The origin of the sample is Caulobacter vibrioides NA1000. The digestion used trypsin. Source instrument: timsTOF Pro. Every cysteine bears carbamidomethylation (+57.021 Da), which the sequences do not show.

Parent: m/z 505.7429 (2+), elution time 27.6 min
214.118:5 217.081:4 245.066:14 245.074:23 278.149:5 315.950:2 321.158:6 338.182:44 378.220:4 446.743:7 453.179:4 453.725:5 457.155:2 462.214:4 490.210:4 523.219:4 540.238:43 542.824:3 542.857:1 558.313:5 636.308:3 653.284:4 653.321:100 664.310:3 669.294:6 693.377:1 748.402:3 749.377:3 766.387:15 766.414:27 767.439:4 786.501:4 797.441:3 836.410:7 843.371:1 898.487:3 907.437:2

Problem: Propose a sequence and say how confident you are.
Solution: DELLSDYR
Estimated probability: 0.99
Alternative assignments: n/a

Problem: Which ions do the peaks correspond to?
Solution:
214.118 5 unknown
217.081 4 a2
245.066 14 unknown
245.074 23 b2
278.149 5 unknown
315.950 2 unknown
321.158 6 y2-NH3
338.182 44 y2
378.220 4 unknown
446.743 7 unknown
453.179 4 unknown
453.725 5 unknown
457.155 2 unknown
462.214 4 unknown
490.210 4 unknown
523.219 4 y4-NH3
540.238 43 y4
542.824 3 unknown
542.857 1 unknown
558.313 5 unknown
636.308 3 y5-NH3
653.284 4 unknown
653.321 100 y5
664.310 3 unknown
669.294 6 unknown
693.377 1 unknown
748.402 3 y6-H2O
749.377 3 y6-NH3
766.387 15 unknown
766.414 27 y6
767.439 4 unknown
786.501 4 unknown
797.441 3 unknown
836.410 7 unknown
843.371 1 unknown
898.487 3 unknown
907.437 2 unknown

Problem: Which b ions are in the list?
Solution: b2.

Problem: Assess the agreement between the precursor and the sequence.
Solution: theoretical_mz=505.7431; error=-0.4 ppm.